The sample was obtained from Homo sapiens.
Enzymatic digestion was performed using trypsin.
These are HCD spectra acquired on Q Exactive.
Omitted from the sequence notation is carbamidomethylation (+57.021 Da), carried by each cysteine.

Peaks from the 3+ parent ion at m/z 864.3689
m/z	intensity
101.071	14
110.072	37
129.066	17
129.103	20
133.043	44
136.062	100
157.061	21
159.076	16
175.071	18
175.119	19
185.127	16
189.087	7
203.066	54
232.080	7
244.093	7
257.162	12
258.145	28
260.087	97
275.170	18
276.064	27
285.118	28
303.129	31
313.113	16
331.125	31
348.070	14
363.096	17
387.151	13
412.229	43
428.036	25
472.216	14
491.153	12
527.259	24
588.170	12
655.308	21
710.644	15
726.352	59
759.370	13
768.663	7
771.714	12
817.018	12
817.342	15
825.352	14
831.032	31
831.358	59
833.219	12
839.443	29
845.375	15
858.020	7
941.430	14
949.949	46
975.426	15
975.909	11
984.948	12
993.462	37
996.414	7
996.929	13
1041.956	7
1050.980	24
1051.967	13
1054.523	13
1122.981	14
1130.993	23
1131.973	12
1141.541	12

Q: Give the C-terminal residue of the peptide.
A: Residue: lysine (K).

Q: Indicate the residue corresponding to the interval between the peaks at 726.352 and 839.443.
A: A difference of 113.091 is observed; it matches leucine or isoleucine (L/I), residue mass 113.084.

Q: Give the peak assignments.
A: 275.170 y2 +QK, 412.229 y3 +H, 527.259 y4 +D, 655.308 y5 +Q, 726.352 y6 +A, 839.443 y7 +I, 1054.523 y9 +SQ, 1141.541 y10 +S, 949.949 y17^2+, 993.462 y18^2+ +S, 1050.980 y19^2+ +D, 1130.993 y20^2+ +C, 203.066 b2 +SD, 260.087 b3 +G, 331.125 b4 +A, 491.153 b5 +C, 129.103 y1-18, 257.162 y2-18, 258.145 y2-17, 941.430 y17-17^2+, 984.948 y18-17^2+, 1041.956 y19-18^2+, 313.113 b4-18, 588.170 b6-18, 175.071 a2, 303.129 a4, 129.066 int. GA, 185.127 int. IA, 244.093 int. EN, 276.064 int. CD, 363.096 int. CDS, 387.151 int. DSPS, 101.071 Q immonium, 110.072 H immonium, 133.043 C(cam) immonium

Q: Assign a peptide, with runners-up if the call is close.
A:
#1 SDGACDSPSSDKENSSQIAQDHQK (0.99)

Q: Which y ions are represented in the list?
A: y2, y3, y4, y5, y6, y7, y9, y10, y17, y18, y19 and y20.